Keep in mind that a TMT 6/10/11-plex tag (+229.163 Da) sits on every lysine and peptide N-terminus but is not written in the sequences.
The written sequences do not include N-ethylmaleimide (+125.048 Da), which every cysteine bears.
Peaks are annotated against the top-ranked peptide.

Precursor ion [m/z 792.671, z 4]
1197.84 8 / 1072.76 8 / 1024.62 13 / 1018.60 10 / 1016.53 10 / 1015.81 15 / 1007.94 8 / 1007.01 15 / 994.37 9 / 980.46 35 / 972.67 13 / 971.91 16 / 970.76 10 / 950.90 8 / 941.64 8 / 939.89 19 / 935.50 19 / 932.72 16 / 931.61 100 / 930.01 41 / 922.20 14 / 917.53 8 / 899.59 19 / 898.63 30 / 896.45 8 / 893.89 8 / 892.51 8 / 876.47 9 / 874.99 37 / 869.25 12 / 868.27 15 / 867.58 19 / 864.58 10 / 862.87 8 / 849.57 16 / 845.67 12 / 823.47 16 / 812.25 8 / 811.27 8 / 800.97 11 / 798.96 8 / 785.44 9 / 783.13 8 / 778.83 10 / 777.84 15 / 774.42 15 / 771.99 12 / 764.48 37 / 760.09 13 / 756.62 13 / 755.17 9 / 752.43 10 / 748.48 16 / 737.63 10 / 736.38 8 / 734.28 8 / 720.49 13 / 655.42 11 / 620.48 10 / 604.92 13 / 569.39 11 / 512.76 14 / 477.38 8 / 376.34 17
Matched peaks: 376.34 y1 +K, 774.42 y4 +CAV, 930.01 y13^2+, 980.46 y14^2+ +T, 1072.76 y16^2+ +IA, 785.44 b5, 477.38 b7^2+ +PA, 1024.62 b8 +A, 1197.84 b20^2+, 864.58 b6-H2O, 935.50 b7-H2O
Rank 1: IIEEAPAAIATPAVFEHM[Oxidation]EQCAVK (confidence 0.90)
Modifications: oxidation on M18
Elemental formula: C136[13C]8H229N31[15N]2O42S2
Monoisotopic mass: 3166.6448 Da
Intensity explained: 19%
Bond coverage: 7 of 23
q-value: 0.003
Source protein: Acetyl-CoA carboxylase 1 (Acaca, Q5SWU9)
Location: 386-409
Neutral mass: 3166.655 Da
Order taken from the database: I1-A5, P6-A7, I9-A10, P12-Q20, C21-V23

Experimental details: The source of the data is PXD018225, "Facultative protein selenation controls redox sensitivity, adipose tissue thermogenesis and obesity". The sample is from Mus musculus. The digesting enzyme was trypsin. The peptide ions were fragmented by CID; the mass spectrometer was LTQ Orbitrap Velos. Fragment tolerance: 0.5 m/z.